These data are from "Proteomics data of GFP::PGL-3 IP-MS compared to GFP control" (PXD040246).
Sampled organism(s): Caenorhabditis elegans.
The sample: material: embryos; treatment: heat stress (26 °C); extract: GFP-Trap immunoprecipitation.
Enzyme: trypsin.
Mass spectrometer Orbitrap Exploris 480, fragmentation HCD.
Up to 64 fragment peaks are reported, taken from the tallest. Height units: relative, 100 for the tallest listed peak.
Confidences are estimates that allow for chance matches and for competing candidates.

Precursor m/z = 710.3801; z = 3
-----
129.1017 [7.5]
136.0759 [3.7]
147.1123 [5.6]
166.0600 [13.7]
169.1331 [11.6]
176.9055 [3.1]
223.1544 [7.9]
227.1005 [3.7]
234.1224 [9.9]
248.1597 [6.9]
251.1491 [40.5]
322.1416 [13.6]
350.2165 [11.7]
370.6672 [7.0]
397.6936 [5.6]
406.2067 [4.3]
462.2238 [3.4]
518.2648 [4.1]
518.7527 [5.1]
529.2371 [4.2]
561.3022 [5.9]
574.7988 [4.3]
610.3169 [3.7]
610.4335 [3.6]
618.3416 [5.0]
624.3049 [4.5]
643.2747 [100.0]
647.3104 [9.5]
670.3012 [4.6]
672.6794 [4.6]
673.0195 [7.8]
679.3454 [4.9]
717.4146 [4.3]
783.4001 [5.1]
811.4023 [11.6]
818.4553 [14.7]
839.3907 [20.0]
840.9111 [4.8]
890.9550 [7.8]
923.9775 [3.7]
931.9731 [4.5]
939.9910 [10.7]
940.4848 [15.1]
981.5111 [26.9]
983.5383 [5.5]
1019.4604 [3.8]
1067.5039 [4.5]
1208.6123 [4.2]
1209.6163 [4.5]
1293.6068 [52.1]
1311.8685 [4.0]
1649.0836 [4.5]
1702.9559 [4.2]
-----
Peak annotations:
y1 +K 147.1123
y2 +T 248.1597
y5 +EQL 618.3416
y6 +V 717.4146
y7 +T 818.4553
y8 +Y 981.5111
y13(2+) 783.4001
y14(2+) +D 840.9111
y16(2+) +VV 939.9910
y17(3+) +H 672.6794
b2 +IH 251.1491
b3 +V 350.2165
b6 +VDD 679.3454
b9(2+) +KNN 518.2648
b10(2+) +I 574.7988
y1-18 129.1017
a2 223.1544
imm(Y) 136.0759
y17(3+) M+1 673.0195
y16(2+) M+1 940.4848
Hits:
  IHVVDDKNNIYTVEQLTK - 99%
Modified residues: none; Formula: C94H153N25O31; Monoisotopic mass: 2128.1164 Da; Error: +1.0 ppm; Bond coverage: 13 of 17; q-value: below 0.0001; Observed mass: 2128.118 Da; Order not shown by the fragments: K7-N9, E14-L16